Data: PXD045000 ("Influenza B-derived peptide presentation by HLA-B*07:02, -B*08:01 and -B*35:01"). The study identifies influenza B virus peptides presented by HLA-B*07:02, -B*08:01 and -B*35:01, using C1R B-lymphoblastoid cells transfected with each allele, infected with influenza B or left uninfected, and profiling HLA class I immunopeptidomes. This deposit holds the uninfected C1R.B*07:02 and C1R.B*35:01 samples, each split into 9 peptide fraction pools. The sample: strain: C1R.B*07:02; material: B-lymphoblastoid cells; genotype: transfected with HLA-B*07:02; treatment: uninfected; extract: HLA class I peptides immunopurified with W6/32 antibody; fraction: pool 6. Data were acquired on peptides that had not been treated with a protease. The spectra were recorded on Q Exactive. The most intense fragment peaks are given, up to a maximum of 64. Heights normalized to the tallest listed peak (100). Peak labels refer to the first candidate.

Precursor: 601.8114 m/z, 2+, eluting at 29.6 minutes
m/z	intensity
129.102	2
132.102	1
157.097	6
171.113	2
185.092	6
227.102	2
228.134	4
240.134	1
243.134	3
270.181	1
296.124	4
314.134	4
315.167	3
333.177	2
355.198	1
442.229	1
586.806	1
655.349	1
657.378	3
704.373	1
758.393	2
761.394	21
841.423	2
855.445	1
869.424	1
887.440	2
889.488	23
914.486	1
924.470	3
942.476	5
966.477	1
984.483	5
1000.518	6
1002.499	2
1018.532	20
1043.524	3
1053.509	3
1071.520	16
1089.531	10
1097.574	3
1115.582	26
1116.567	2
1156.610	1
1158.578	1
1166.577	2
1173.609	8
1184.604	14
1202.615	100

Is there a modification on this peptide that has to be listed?
Modifications to report: none.

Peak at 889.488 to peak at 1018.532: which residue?
With a residue mass of 129.043, glutamate (E) matches the gap of 129.044.

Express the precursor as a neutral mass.
1201.608 Da. Working: subtract the proton mass 1.00728 from the m/z, then multiply by 2.

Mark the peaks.
132.102 y1, 157.097 a2, 185.092 b2, 227.102 internal PE, 243.134 y2-H2O, 296.124 b3-H2O, 314.134 b3, 315.167 internal EKG, 355.198 internal PEK, 442.229 b4, 655.349 b6, 704.373 y5, 761.394 y6, 841.423 b7, 889.488 y7, 914.486 a8, 924.470 b8-H2O, 942.476 b8, 1000.518 y8-H2O, 1018.532 y8, 1043.524 a9, 1053.509 b9-H2O, 1071.520 b9, 1097.574 y9-H2O, 1115.582 y9, 1202.615 p

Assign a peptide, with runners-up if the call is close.
1) SPEKGRWTEL (99%)

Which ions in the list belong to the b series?
b2, b3, b4, b6, b7, b8 and b9.

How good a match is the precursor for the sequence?
From the calculated m/z, 601.8118, an error of -0.7 ppm follows.

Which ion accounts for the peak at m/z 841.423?
That's b7 at m/z 841.423, in other words the first 7 residues (SPEKGRW), charge 1+.